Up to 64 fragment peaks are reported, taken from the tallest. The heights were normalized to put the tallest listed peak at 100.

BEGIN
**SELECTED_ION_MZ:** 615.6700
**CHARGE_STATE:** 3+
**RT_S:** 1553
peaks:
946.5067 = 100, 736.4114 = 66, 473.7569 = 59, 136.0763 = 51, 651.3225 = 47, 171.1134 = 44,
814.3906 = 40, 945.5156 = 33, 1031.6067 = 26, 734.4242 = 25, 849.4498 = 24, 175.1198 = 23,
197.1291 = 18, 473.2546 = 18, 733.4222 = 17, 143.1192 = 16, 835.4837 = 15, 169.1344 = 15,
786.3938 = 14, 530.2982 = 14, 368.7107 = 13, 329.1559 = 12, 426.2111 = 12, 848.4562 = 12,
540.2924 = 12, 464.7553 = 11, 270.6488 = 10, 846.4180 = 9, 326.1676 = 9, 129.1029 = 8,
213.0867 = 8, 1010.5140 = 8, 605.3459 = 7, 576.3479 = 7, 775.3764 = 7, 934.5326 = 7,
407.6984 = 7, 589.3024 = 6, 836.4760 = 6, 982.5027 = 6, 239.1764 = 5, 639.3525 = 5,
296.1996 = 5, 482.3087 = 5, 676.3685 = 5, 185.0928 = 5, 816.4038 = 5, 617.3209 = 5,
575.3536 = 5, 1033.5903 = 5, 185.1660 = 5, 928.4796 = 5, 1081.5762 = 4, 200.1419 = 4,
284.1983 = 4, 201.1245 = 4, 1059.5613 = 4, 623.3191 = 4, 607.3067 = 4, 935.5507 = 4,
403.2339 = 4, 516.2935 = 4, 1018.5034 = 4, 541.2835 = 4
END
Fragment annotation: 136.0763 [immonium Y], 175.1198 [y1], 270.6488 [y4(2+)], 296.1996 [int. PVV], 326.1676 [b5(2+)], 329.1559 [b2], 368.7107 [y6(2+)], 403.2339 [y3], 407.6984 [b6(2+)], 426.2111 [b3], 540.2924 [y4], 639.3525 [y5], 651.3225 [b5], 736.4114 [y6], 786.3938 [a6], 814.3906 [b6], 835.4837 [y7], 1010.5140 [b8], 1031.6067 [y9]
Leading candidate: (cam)-RDPPQYPVVPVHLDR (0.60); RD(cam)PPQYPVVPVHLDR (0.10)
Precursor neutral mass: 1843.988 Da

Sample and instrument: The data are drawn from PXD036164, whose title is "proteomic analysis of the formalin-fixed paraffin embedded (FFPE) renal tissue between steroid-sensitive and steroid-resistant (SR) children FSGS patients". Taxon: Homo sapiens. Enzyme: trypsin. Acquisition details: instrument Q Exactive HF, fragmentation HCD.